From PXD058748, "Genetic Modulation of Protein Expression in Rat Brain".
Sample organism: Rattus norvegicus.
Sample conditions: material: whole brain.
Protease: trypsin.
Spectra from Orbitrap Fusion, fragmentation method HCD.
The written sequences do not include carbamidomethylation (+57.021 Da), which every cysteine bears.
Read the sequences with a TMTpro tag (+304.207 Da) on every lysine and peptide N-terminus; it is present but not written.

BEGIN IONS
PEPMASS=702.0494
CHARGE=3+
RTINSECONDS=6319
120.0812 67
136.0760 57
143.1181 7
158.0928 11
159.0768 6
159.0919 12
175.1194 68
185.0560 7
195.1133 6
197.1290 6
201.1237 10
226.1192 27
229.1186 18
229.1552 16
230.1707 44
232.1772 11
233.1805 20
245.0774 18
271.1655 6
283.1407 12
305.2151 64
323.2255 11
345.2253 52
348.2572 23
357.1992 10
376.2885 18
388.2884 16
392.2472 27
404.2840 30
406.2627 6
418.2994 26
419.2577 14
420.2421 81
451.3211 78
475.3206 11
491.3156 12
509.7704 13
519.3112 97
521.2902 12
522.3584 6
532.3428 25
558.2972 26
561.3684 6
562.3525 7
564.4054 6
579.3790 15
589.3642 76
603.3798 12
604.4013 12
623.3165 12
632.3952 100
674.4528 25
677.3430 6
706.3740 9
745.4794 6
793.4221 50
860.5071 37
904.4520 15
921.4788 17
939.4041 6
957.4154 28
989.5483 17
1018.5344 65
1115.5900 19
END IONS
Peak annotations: 175.1194 y1, 345.2253 y3, 623.3165 y5, 793.4221 y7, 921.4788 y8, 1018.5344 y9, 509.7704 y9++, 1115.5900 y10, 558.2972 y10++, 420.2421 b1, 519.3112 b2, 632.3952 b3, 745.4794 b4, 860.5071 b5, 989.5483 b6, 158.0928 y1-NH3, 904.4520 y8-NH3, 392.2472 a1, 491.3156 a2, 604.4013 a3, 195.1133 internal PP, 201.1237 internal LD-CO, 226.1192 internal PQ, 229.1186 internal LD, 245.0774 internal DE, 283.1407 internal PQG, 136.0760 immonium Y, 305.2151 cleaved tag
Putative IDs:
1. DVLLDEPPQGLYDAVR (confidence 99%)
Modified residues: only the fixed ones | Molecular formula: C88[13C]7H151N21[15N]2O30 | Calculated mass: 2103.1173 Da | Precursor mass error: +4.3 ppm | Share of listed intensity explained: 58% | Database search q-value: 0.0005 | Protein match: Vesicular acetylcholine transporter (Slc18a3, Q62666) | Residues: 483-498 | Species: Rattus norvegicus | Observed mass: 2103.126 Da | Stretches of unproven order: G10-L11, Y12-D13, A14-V15